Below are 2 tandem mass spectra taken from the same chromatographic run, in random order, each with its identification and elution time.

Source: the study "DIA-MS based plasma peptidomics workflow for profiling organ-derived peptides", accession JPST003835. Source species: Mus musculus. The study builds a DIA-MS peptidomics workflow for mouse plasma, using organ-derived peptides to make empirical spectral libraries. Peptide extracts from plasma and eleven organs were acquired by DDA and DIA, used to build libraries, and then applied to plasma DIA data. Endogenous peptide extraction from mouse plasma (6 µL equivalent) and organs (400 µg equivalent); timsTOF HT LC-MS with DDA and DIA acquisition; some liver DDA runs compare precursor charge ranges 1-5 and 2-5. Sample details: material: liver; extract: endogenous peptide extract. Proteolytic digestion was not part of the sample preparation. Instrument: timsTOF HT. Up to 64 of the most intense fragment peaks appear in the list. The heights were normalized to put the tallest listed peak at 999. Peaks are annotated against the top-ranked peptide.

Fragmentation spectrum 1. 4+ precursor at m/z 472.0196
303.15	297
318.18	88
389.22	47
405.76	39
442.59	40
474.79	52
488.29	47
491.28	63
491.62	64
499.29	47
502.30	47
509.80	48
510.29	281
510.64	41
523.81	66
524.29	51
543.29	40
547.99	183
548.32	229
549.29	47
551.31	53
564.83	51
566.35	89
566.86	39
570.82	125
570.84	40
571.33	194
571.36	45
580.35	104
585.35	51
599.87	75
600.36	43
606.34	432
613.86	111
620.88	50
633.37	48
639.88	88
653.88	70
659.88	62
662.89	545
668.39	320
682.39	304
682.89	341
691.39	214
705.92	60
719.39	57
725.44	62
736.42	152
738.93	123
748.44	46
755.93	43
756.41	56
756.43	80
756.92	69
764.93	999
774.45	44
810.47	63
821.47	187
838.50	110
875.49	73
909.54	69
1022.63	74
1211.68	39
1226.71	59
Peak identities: y2 303.15, y4 549.29, y6 719.39, y7 875.49, y8²⁺ 502.30, y9²⁺ 570.82, y10 1211.68, y10²⁺ 606.34, y11²⁺ 662.89, y12²⁺ 736.42, y12³⁺ 491.28, y13²⁺ 764.93, y13³⁺ 510.29, y14²⁺ 821.47, y14³⁺ 547.99, y13-NH3²⁺ 756.41, b6-H2O 543.29, internal LGF 318.18, internal ALGF 389.22, y12³⁺+i 491.62, y14³⁺+i 548.32, y13-NH3²⁺+i 756.92
Top candidate: ATALGFLAHKRGLFVHF
Certainty: confident
Competing matches: -
RT (min): 35.7

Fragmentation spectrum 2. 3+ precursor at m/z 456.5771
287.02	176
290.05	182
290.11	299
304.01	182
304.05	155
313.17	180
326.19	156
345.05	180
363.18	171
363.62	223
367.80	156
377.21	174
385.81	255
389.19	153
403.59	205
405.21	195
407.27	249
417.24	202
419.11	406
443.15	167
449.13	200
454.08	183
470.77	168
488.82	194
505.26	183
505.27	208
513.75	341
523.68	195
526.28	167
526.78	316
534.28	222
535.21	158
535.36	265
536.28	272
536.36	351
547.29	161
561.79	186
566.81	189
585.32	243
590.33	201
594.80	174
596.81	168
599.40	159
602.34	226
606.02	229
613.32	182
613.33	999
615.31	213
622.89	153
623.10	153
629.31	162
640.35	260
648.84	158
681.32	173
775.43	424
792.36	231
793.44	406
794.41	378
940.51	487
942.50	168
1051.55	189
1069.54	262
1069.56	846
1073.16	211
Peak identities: y3 407.27, y4 535.36, y6 793.44, y7 940.51, y7²⁺ 470.77, y8 1069.56, y10²⁺ 613.33, y11²⁺ 648.84, y6-H2O 775.43, y8-H2O 1051.55, y8-H2O²⁺ 526.28, y8-NH3²⁺ 526.78, internal EKF 405.21, internal EFEE 535.21
Top candidate: AAGVEFEEKFLK
Certainty: confident
Competing matches: -
RT (min): 27.3